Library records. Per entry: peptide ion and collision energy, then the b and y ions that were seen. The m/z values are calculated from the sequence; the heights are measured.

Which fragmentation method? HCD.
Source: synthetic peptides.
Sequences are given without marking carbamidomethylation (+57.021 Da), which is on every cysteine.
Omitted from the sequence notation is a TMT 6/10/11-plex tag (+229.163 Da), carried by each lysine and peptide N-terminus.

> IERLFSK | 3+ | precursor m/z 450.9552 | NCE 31
232.158; 50 (y2^2)
305.692; 40 (y3^2)
314.703; 420 (b3^2)
343.254; 170 (b1)
371.245; 30 (b4^2)
376.276; 310 (y1)
440.284; 220 (y5^2)
444.779; 60 (b5^2)
463.308; 999 (y2)
472.297; 230 (b2)
488.295; 50 (b6^2)
504.806; 110 (y6^2)
610.376; 490 (y3)
628.398; 30 (b3)
723.460; 230 (y4)

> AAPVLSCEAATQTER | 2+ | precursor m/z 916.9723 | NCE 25
175.119; 230 (y1)
301.207; 370 (b1)
372.244; 999 (b2)
568.366; 150 (b4)
681.450; 160 (b5)
705.353; 40 (y6)
731.354; 100 (y13^2)
766.872; 90 (y14^2)
768.482; 60 (b6)
776.390; 110 (y7)
1057.555; 80 (b8)
1065.463; 80 (y9)
1128.592; 50 (b9)
1152.495; 200 (y10)
1199.629; 90 (b10)
1265.579; 120 (y11)
1364.647; 60 (y12)
1428.735; 70 (b12)
1461.700; 719 (y13)
1532.737; 150 (y14)
1658.826; 90 (b14)

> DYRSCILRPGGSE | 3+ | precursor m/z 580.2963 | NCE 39
148.060; 250 (y1)
235.092; 140 (y2)
292.114; 30 (y3)
332.684; 160 (b3^2)
345.197; 939 (b1)
349.135; 20 (y4)
376.200; 40 (b4^2)
446.188; 330 (y5)
456.216; 130 (b5^2)
508.260; 180 (b2)
512.758; 160 (b6^2)
569.300; 130 (b7^2)
602.289; 100 (y6)
616.314; 50 (y11^2)
697.846; 999 (y12^2)
715.373; 260 (y7)
828.457; 130 (y8)
988.488; 70 (y9)
1075.520; 150 (y10)

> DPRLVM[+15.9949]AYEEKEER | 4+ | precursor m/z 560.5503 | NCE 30
175.119; 50 (y1)
304.162; 80 (y2)
345.197; 999 (b1)
395.735; 20 (y4^2)
460.256; 20 (y5^2)
632.335; 669 (y13^3)
641.827; 10 (y8^2)
646.013; 30 (b12^3)
689.027; 20 (b13^3)

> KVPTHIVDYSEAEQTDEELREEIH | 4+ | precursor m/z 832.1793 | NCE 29
156.077; 999 (y1)
269.161; 222 (y2)
511.332; 333 (b5^2)
567.874; 333 (b6^2)
576.663; 222 (b11^3)
600.342; 111 (b12^3)
617.408; 222 (b7^2)
674.921; 333 (b8^2)
756.453; 111 (b9^2)
864.490; 111 (b11^2)
900.009; 222 (b12^2)
964.530; 222 (b13^2)
1019.852; 555 (b22^3)
1057.547; 444 (b23^3)
1169.543; 111 (y9)

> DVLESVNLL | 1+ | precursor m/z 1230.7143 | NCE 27
345.197; 130 (b1)
444.266; 200 (b2)
557.350; 320 (b3)
686.392; 679 (b4)
773.424; 539 (b5)
787.456; 10 (y7)
872.493; 719 (b6)
886.524; 10 (y8)
986.536; 799 (b7)
1099.620; 999 (b8)

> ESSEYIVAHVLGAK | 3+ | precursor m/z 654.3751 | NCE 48
359.213; 110 (b1)
376.276; 220 (y1)
446.245; 70 (b2)
447.313; 110 (y2)
504.334; 380 (y3)
533.277; 130 (b3)
617.418; 400 (y4)
662.319; 899 (b4)
716.487; 120 (y5)
825.383; 999 (b5)
853.546; 20 (y6)
938.467; 460 (b6)
1037.535; 150 (b7)
1108.572; 70 (b8)